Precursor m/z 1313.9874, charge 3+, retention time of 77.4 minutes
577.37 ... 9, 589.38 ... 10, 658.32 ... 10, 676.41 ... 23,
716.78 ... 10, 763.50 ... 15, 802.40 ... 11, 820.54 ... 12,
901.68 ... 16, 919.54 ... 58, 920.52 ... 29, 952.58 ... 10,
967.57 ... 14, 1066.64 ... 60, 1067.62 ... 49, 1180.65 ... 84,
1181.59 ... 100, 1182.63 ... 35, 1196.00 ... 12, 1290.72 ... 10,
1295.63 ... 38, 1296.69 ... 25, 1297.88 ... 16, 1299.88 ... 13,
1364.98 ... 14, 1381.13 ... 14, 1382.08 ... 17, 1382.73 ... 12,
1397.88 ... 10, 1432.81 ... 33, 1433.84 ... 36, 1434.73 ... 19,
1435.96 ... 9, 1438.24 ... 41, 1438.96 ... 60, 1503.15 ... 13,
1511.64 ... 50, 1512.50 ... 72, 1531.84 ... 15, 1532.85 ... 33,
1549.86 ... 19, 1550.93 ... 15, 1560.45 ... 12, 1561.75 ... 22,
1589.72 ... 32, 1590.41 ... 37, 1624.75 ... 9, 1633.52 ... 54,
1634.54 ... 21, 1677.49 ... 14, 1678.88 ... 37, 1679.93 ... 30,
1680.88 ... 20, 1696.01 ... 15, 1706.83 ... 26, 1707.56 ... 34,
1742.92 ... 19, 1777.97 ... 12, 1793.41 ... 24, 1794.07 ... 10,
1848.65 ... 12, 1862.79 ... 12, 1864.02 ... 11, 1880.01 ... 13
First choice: VKETAFSGVFPTVADLEAAGATVFVHDPMFTDEELAK (90%)
Modified residues: none | Elemental formula: C179H271N41O57S | Explained intensity: 46% | Bonds covered: 14 of 36 | Protein: Nucleotide sugar dehydrogenase (H641_03702, U1GK67) | Location: 333-369 | Organism: Cutibacterium granulosum | Measured neutral mass: 3938.940 Da | Residues whose order the peaks leave open: V1-F6, P11-D15, L16-A19, G20-T22, F24-V25, P28-M29, F30-D32, E33-K37
What each peak is: 589.38 = y5 | 676.41 = b6 | 763.50 = b7 | 802.40 = b8-H2O | 820.54 = b8 | 919.54 = b9 | 920.52 = b9 13C | 952.58 = y8 | 967.57 = b19(2+) | 1066.64 = b10 | 1067.62 = b10 13C | 1180.65 = y10 | 1295.63 = y11 | 1296.69 = y11 13C | 1432.81 = y12 | 1433.84 = y12 13C | 1511.64 = y28(2+) | 1531.84 = y13 or b15-H2O | 1532.85 = b15-NH3 | 1549.86 = b15 | 1550.93 = b15 13C | 1589.72 = y30(2+) | 1678.88 = y14 | 1679.93 = y14 13C | 1777.97 = y15

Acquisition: Material from Cutibacterium granulosum DSM 20700 was analysed. Proteolysis: trypsin. Fragmentation was carried out by CID, with Orbitrap Fusion Lumos as the instrument. Fragment m/z values are accurate only to about 0.5.